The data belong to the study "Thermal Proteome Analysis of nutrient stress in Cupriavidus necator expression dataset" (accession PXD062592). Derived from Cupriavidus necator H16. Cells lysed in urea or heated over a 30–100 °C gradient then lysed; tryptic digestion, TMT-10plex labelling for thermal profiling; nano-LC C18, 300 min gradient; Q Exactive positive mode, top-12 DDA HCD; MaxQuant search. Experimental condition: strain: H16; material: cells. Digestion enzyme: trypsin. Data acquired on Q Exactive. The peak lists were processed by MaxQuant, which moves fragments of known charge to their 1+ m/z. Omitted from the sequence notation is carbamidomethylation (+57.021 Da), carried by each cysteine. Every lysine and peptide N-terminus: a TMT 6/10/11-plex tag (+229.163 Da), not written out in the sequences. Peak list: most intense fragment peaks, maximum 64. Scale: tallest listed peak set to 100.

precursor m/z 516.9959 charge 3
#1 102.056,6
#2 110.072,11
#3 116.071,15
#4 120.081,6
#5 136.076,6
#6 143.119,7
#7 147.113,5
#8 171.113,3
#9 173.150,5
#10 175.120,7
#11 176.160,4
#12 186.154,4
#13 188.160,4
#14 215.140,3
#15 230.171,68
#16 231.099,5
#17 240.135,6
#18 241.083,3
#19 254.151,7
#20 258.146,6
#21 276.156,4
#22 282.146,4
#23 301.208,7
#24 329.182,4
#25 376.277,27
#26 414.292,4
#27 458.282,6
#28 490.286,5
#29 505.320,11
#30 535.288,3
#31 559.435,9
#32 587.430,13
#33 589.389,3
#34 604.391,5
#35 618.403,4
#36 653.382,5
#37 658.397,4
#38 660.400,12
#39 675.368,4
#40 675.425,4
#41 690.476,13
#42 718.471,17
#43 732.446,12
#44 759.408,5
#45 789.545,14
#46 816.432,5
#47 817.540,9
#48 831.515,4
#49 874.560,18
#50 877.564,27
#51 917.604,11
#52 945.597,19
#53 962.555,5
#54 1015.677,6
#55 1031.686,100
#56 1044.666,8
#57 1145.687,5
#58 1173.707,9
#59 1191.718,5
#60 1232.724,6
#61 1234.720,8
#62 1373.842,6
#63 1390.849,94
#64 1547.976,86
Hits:
- KMVGAVEK: almost certain, 99%
Modified residues: only the fixed ones
Calculated monoisotopic mass: 1547.9678 Da
Intensity explained: 35%
Backbone bonds with an ion: 7 of 7
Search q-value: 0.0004
Taxon: Cupriavidus necator
Fragment annotation:
102.06  immonium E
230.17  tag ion
376.28  y1
505.32  y2
559.44  a1
587.43  b1
604.39  y3
658.40  y4-NH3
675.43  y4
690.48  a2
718.47  b2
732.45  y5
789.55  a3
817.54  b3
831.52  y6
874.56  b4
917.60  a5
945.60  b5
962.56  y7
1044.67  b6
1173.71  b7